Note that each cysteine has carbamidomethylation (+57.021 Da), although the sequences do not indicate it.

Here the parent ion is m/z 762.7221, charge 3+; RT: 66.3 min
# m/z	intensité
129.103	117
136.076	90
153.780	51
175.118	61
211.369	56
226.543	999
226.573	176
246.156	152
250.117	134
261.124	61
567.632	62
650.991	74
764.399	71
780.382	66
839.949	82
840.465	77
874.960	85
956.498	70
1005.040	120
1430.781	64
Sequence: NYPYATINPEEARIPVPDAR (0.90)
Chemical formula: C102H156N28O32
Monoisotopic mass: 2285.1440 Da
Precursor error: +0.2 ppm
Matched intensity: 27%
Precursor neutral mass: 2285.144 Da
Order not fixed by the main ion series: N1-Y2, A5-D18
Annotation:
175.118 → y1
246.156 → y2
874.960 → y16++
956.498 → y17++
1005.040 → y18++
250.117 → a2
136.076 → immonium Y

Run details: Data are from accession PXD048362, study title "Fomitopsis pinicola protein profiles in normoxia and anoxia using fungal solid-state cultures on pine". The biological material was derived from Fomitopsis pinicola. The digesting enzyme was trypsin. Instrument | Orbitrap Exploris 480.